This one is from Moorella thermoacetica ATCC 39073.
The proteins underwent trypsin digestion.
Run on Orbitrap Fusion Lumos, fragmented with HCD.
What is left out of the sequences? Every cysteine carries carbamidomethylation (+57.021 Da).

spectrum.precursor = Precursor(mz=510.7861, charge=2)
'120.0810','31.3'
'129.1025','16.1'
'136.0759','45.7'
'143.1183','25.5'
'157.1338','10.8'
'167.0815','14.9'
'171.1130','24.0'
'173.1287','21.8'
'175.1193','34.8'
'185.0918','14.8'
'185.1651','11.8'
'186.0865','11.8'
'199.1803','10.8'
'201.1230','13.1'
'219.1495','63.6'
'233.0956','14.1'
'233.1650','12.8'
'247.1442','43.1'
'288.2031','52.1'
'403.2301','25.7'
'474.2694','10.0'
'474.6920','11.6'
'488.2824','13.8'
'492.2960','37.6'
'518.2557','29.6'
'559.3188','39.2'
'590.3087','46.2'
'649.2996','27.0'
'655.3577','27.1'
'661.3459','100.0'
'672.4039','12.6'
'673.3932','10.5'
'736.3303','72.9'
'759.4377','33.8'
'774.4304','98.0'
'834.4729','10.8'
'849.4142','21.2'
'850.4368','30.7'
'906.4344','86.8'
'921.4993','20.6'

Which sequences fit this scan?
VFIAGNLMR
Est. probability: 0.99
Runners-up: n/a

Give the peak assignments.
175.1193 y1; 590.3087 y5; 661.3459 y6; 774.4304 y7; 921.4993 y8; 247.1442 b2; 488.2824 b5; 219.1495 a2; 120.0810 immonium F
Apparently also in the isolation window: IGLSMDDLR/2 at m/z 510.26, with 171.1130 b2; 288.2031 y2; 403.2301 y3; 518.2557 y4; 649.2996 y5; 736.3303 y6; 849.4142 y7; 906.4344 y8